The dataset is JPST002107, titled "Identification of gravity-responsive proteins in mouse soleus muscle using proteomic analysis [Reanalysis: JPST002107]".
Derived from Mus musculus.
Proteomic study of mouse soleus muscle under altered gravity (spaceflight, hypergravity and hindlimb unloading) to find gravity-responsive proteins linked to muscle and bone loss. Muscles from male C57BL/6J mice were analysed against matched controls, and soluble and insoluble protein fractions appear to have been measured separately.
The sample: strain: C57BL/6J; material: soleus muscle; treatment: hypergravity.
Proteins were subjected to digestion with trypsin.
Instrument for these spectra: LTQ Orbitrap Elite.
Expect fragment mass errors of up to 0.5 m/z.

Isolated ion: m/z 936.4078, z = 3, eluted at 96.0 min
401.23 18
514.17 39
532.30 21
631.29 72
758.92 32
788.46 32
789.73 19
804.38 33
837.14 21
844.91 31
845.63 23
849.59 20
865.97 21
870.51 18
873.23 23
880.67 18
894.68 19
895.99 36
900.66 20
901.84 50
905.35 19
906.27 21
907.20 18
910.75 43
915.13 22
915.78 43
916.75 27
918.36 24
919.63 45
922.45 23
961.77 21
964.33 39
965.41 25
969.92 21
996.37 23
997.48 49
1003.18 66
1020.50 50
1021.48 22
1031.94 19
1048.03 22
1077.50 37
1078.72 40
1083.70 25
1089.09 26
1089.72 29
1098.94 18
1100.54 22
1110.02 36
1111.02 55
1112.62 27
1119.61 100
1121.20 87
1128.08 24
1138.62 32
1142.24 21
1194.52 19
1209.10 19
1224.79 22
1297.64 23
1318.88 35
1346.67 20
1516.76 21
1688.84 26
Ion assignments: b4-H2O = 401.23; b5 = 532.30; b6 = 631.29; y8 = 804.38; b17^2+ = 865.97; b18^2+ = 922.45; y9 = 964.33; y9 iso1 = 965.41; b10 = 1020.50; b10 iso1 = 1021.48; y10 = 1077.50; b11 = 1119.61; b26^2+ = 1346.67; y16 = 1688.84
Best match: C(+39.99)STSLVGQGFVPDGDQVLC(+57.02)QGC(+57.02)SQAGP
Confidence: 35%
Other possibilities: none close